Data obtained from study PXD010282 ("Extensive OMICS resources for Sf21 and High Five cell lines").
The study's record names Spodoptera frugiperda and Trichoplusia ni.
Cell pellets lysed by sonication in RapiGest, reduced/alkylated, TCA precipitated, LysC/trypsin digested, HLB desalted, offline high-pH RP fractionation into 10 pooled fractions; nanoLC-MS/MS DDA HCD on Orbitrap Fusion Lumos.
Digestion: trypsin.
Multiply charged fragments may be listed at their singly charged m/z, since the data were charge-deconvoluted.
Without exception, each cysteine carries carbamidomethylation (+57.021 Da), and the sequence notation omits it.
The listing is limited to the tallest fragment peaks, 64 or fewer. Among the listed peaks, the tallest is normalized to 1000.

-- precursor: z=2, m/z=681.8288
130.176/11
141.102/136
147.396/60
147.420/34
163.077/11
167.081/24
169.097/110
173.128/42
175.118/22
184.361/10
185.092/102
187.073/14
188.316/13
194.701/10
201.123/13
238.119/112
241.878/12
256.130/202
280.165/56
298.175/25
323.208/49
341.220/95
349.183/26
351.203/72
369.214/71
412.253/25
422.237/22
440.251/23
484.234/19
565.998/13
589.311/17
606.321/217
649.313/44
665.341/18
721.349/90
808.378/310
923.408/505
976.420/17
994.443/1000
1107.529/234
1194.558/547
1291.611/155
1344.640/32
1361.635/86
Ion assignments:
175.118: y1
349.183: y3
606.321: y6
721.349: y7
808.378: y8
923.408: y9
994.443: y10
1107.529: y11
1194.558: y12
1291.611: y13
169.097: b2
256.130: b3
369.214: b4
440.251: b5
238.119: b3-H2O
351.203: b4-H2O
422.237: b5-H2O
141.102: a2
341.220: a4
412.253: a5
167.081: int. PS-H2O
173.128: int. SI-CO
185.092: int. PS
187.073: int. AD
201.123: int. SI
280.165: int. PSI-H2O
298.175: int. PSI
Assignment: APSIADSDSGISSR, 99%
Modified residues: none
Formula: C54H91N17O24
Monoisotopic mass: 1361.6423 Da
Mass error: +0.6 ppm
Matched intensity: 90%
Cleavages seen: 10 of 13
Neutral mass: 1361.643 Da
Residues the ladder does not order: S9-I11